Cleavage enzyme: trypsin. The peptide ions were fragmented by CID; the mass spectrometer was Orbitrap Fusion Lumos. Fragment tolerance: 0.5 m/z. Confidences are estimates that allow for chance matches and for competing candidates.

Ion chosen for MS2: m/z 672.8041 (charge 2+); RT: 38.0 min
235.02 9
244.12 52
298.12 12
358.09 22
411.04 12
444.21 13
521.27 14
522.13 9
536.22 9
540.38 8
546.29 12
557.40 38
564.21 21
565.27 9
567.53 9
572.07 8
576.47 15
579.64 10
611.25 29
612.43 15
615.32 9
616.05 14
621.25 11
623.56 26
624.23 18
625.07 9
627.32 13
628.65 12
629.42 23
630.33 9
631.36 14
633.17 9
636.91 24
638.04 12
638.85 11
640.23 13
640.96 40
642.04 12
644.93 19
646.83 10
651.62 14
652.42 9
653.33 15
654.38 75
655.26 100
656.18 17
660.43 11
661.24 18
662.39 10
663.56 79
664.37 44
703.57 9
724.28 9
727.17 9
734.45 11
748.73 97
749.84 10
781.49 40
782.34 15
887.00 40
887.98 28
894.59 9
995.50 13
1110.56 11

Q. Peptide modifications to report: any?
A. Yes. Present: dioxidation on M2.

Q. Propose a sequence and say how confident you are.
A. AM(diox)DTLGIEYGDK
Conf.: 90%
Close rivals: none in contention

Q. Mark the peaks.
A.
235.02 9 b2
244.12 52 y2-H2O
298.12 12 ?
358.09 22 ?
411.04 12 ?
444.21 13 ?
521.27 14 ?
522.13 9 ?
536.22 9 a5
540.38 8 ?
546.29 12 b5-H2O
557.40 38 ?
564.21 21 b5
565.27 9 b5 M+1
567.53 9 ?
572.07 8 ?
576.47 15 ?
579.64 10 ?
611.25 29 y5
612.43 15 y5 M+1
615.32 9 ?
616.05 14 ?
621.25 11 b6
623.56 26 ?
624.23 18 ?
625.07 9 ?
627.32 13 ?
628.65 12 ?
629.42 23 ?
630.33 9 ?
631.36 14 ?
633.17 9 ?
636.91 24 ?
638.04 12 ?
638.85 11 ?
640.23 13 ?
640.96 40 ?
642.04 12 ?
644.93 19 ?
646.83 10 ?
651.62 14 ?
652.42 9 ?
653.33 15 ?
654.38 75 ?
655.26 100 ?
656.18 17 ?
660.43 11 ?
661.24 18 ?
662.39 10 ?
663.56 79 prec-H2O++
664.37 44 ?
703.57 9 ?
724.28 9 y6
727.17 9 ?
734.45 11 b7
748.73 97 ?
749.84 10 ?
781.49 40 y7
782.34 15 y7 M+1
887.00 40 ?
887.98 28 ?
894.59 9 y8
995.50 13 y9
1110.56 11 y10

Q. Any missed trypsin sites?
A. No site was missed.